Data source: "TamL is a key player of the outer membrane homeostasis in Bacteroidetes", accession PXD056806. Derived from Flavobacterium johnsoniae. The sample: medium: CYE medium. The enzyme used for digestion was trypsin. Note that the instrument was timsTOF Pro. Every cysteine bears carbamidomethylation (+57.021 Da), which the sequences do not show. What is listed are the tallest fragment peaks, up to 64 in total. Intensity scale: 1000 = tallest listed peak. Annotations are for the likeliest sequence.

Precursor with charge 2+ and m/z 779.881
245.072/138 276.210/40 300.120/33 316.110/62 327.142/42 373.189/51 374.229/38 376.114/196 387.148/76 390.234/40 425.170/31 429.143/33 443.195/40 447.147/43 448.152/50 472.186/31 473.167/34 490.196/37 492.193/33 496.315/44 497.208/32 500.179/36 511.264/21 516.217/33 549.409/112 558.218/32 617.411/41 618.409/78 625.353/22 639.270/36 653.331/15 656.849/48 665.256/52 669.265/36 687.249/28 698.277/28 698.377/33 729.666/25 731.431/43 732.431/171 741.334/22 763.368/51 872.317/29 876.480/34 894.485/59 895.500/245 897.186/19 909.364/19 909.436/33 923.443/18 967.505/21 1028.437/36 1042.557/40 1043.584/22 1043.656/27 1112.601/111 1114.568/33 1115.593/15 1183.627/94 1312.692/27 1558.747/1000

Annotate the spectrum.
y3 +DKK: 390.234
y6 +DLI: 731.431
y7 +Y: 894.485
y9 +AF: 1112.601
y10 +A: 1183.627
y11 +E: 1312.692
y11^2+: 656.849
b3 +MDE: 376.114
b4 +A: 447.147
b6 +AF: 665.256
y7-18: 876.480
b4-18: 429.143
b5-18: 500.179
precursor: 1558.747
internal DEA: 316.110
internal DEAA: 387.148

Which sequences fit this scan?
#1 MDEAAFYDLIDKK | almost certain

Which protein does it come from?
Hydrophobic/amphiphilic exporter-1, HAE1 family (SAMN05444388_101682, A0A1M5H3U1), residues 147 to 159 (not unique: other genes encoding it, 1).

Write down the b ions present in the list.
b3, b4 and b6.

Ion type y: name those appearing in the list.
y3, y6, y7, y9, y10 and y11.

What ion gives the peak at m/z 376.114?
The signal at m/z 376.114 corresponds to b3, namely the first 3 residues (MDE), charge 1+.